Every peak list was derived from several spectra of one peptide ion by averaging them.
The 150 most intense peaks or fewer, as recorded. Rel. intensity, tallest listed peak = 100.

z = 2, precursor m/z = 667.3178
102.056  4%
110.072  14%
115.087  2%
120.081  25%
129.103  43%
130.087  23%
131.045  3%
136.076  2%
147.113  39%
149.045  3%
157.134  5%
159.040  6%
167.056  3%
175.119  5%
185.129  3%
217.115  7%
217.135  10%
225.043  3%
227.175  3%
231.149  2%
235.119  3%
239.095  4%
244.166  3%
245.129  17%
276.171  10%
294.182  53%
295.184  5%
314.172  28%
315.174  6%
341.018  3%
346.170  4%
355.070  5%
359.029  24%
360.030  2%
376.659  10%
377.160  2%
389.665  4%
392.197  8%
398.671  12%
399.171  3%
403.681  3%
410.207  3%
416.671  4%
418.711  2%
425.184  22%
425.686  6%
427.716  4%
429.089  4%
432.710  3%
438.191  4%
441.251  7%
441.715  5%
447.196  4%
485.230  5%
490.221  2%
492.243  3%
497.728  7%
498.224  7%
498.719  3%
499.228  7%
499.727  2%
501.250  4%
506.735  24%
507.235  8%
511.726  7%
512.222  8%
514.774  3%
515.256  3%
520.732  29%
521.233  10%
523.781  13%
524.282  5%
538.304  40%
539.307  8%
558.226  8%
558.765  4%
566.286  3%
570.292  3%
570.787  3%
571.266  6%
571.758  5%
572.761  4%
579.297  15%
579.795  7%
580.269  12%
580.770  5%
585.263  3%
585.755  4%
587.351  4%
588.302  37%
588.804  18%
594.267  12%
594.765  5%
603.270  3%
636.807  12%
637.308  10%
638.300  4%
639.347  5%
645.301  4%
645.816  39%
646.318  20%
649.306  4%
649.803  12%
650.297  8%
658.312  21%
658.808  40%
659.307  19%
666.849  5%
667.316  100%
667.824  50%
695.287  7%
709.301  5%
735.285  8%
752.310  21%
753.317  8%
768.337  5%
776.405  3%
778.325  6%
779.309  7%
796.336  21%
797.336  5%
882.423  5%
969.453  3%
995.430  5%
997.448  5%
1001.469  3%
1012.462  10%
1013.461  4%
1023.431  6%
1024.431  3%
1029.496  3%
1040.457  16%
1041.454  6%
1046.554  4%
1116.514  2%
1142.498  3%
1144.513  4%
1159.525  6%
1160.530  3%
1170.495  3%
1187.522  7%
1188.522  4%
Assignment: (carb)-DEGGRHTPFFK
Reliability: 99%
Modifications: carbamylation on the N-terminus
Theoretical neutral mass: 1332.6211 Da
Intensity explained: 63%
Fragment matches:
667.32,p(2+)
294.18,y2
667.82,p(2+) M+1
129.10,y1-H2O
658.81,p-NH3(2+)
538.30,y4
147.11,y1
588.30,y10(2+)
520.73,b9(2+)
120.08,imm. F
130.09,y1-NH3
658.31,p-H2O(2+)
796.34,b7
659.31,p-NH3(2+) M+1
588.80,y10(2+) M+1
245.13,int(PF)
1040.46,b9
579.30,y10-H2O(2+)
110.07,imm. H
523.78,y9(2+)
398.67,b7(2+)
594.27,b10(2+)
521.23,b9(2+) M+1
1012.46,a9
276.17,y2-H2O
217.14,int(PF-CO)
539.31,y4 M+1
512.22,b9-NH3(2+)
558.23,b5
392.20,int(PFF)
441.25,y3
579.80,y10-H2O(2+) M+1
511.73,b9-H2O(2+)
695.29,b6
1187.52,b10
779.31,b7-NH3
778.33,b7-H2O
1023.43,b9-NH3
159.04,b1
1041.45,b9 M+1
1159.53,a10
594.77,b10(2+) M+1
768.34,a7
524.28,y9(2+) M+1
797.34,b7 M+1
295.18,y2 M+1
639.35,y5
1046.55,y9
1188.52,b10 M+1
389.67,b7-H2O(2+)
102.06,imm. E
447.20,b8(2+)
1013.46,a9 M+1
585.76,b10-NH3(2+)
438.19,b8-H2O(2+)
1170.50,b10-NH3
776.41,y6
585.26,b10-H2O(2+)
1160.53,a10 M+1
131.05,a1
399.17,b7(2+) M+1
514.77,y9-H2O(2+)
1024.43,b9-NH3 M+1

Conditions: The sample material stems from Escherichia coli. The technique used to fragment the peptides was HCD.